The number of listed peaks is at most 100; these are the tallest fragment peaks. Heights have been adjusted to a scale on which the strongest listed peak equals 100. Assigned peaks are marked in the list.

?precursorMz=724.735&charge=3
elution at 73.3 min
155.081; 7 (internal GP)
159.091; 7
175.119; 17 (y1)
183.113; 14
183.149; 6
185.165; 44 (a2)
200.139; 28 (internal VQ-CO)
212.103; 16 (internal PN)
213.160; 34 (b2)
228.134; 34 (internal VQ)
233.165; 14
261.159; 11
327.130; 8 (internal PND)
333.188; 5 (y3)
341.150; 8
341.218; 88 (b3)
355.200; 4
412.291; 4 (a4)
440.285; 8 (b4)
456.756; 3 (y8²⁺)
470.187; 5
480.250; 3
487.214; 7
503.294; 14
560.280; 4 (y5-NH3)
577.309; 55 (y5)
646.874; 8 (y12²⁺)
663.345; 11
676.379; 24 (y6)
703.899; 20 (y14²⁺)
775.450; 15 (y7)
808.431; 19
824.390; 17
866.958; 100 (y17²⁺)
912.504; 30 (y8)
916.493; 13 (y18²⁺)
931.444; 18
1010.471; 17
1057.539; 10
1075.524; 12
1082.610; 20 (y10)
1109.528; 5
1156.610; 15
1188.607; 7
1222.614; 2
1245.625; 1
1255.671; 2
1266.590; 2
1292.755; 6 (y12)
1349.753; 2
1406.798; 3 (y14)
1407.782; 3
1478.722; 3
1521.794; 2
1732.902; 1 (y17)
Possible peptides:
  LVQVPNDGGPLGIHVVPFSAR, probability 0.99
Mods: none
Formula: C99H158N28O27
Share of listed intensity explained: 71%
Bonds covered: 12 of 20
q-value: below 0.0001
From protein: Partitioning defective 3 homolog (Pard3, Q99NH2)
Position in protein: 274-294
Species: Mus musculus

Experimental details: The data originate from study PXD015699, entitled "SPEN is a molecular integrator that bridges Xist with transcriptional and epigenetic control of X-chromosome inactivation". Species of origin: Mus musculus. The sample: material: nuclear extract; extract: GFP-trap immunoprecipitate. Protease: trypsin. The mass spectrometer used was Q Exactive HF-X, with HCD as the fragmentation method.